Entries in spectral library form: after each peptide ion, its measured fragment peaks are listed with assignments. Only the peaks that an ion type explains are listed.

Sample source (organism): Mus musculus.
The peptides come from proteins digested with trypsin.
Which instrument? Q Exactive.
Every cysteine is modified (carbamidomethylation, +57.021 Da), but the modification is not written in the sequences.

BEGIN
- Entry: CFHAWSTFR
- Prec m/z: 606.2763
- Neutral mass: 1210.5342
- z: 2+
#m/e	rel. int.	annotation
110.072	80	Imm-H
120.081	40	Imm-F
133.043	51	a1
158.092	11	y1-NH3
175.119	47	y1
280.111	54	a2
427.153	18	b3-H2O
445.162	50	b3
452.724	58	y7++
510.264	29	y4
516.200	17	b4
696.346	68	y5
767.383	100	y6
904.440	58	y7
END
How sure: 90%

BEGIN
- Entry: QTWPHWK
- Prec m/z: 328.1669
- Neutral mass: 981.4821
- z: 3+
#m/e	rel. int.	annotation
101.071	6	a1
110.072	15	Imm-H
129.102	10	y1-H2O
130.086	7	y1-NH3
147.113	8	y1
159.091	100	Imm-W
207.123	6	PH-CO internal
212.103	6	b2-H2O
213.086	3	b2-NH3
235.119	35	PH internal
235.629	3	y3++
260.139	11	TW-CO internal
284.155	23	y4++
288.134	4	TW internal
296.151	7	HW-CO internal
316.164	7	y2-NH3
316.649	3	b5-H2O++
322.163	13	parent-H2O+++
324.145	12	HW internal
333.191	28	y2
368.681	13	y5-NH3++
377.195	3	y5++
398.182	4	b3-H2O
421.198	5	WPH internal
470.251	18	y3
567.303	23	y4
END
How sure: 99%

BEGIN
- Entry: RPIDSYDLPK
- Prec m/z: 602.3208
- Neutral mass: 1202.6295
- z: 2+
#m/e	rel. int.	annotation
101.108	3	Imm-K
112.087	2	Imm-R-NH3
129.102	24	y1-H2O
130.086	5	y1-NH3
136.076	5	Imm-Y
147.113	20	y1
183.149	2	PI-CO internal
211.144	2	PI internal
226.155	20	y2-H2O
227.138	2	y2-NH3
244.165	96	y2
357.249	13	y3
366.129	2	DSY internal
424.200	4	b7++
482.271	10	b4
569.300	3	b5
593.315	3	parent-H2O++
722.369	2	y6
830.371	6	b7-NH3
847.393	100	b7
932.485	5	a8
942.467	2	b8-H2O
960.477	41	b8
1047.541	2	y9
END
How sure: 99%

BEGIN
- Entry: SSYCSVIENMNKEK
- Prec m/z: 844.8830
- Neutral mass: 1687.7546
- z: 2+
#m/e	rel. int.	annotation
129.102	21	y1-H2O
130.086	9	y1-NH3
133.043	22	Imm-C(cam)
136.076	100	Imm-Y
147.076	8	a2
147.113	12	y1
157.060	3	b2-H2O
175.071	13	b2
248.070	6	CS internal
258.145	10	y2-H2O
276.153	9	y2
296.105	2	YC-CO internal
320.123	36	b3-H2O
324.101	13	YC internal
329.127	9	CSV-H2O internal
338.134	14	b3
347.137	6	CSV internal
393.122	6	SYC-H2O internal
404.251	8	y3
411.131	3	SYC internal
460.220	2	CSVI internal
470.170	6	a4
488.218	7	IENM internal
498.166	6	b4
518.293	11	y4
567.187	5	b5-H2O
585.199	3	b5
649.333	6	y5
666.258	6	b6-H2O
667.801	4	y11-NH3++
676.321	11	y11++
684.271	3	b6
745.368	3	y6-H2O
757.852	7	y12++
763.377	20	y6
801.369	2	y13++
874.405	5	y7-H2O
875.393	8	y7-NH3
892.418	34	y7
988.478	9	y8-NH3
1005.501	50	y8
1104.570	21	y9
1174.567	6	y10-NH3
1191.602	42	y10
1351.637	22	y11
END
How sure: 99%